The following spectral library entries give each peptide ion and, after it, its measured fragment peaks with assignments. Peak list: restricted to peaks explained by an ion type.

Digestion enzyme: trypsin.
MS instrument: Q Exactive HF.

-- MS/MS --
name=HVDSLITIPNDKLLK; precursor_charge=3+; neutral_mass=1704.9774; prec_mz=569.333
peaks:
70.0658 25 Imm-P
72.0814 16 Imm-V
74.0607 10 y1 2+
84.0814 11 Imm-K-NH3
86.0969 100 Imm-L/I
87.0558 2 Imm-N
88.0399 2 Imm-D
110.0715 12 Imm-H
129.1023 17 y1-H2O
130.0862 4 y1-NH3
147.1128 6 y1
173.1284 2 int(SL-CO)
183.1494 2 int(IP-CO)
187.1442 3 y3 2+
197.1286 4 int(IT-H2O)
199.1805 5 int(LI-CO)
201.1235 1 int(SL)
209.1393 3 a2
211.1445 1 int(IP)
212.1028 3 int(PN)
215.1393 3 int(IT)
227.1753 5 int(LI)
237.1347 4 b2
242.1859 2 y2-H2O
260.1966 2 y2
327.1292 3 int(PND)
352.1608 2 b3
355.2703 1 y3-H2O
414.2519 2 y7 2+
421.1832 1 b4-H2O
439.1944 3 b4
455.2246 4 int(PNDK)
501.3763 1 y4
524.2837 2 a5
534.2676 6 b5-H2O
552.2775 8 b5
665.3623 4 b6
681.3929 3 int(PNDKLL)
748.3983 4 b7-H2O
766.4106 2 b7
827.4980 5 y7
Posterior probability: 0.99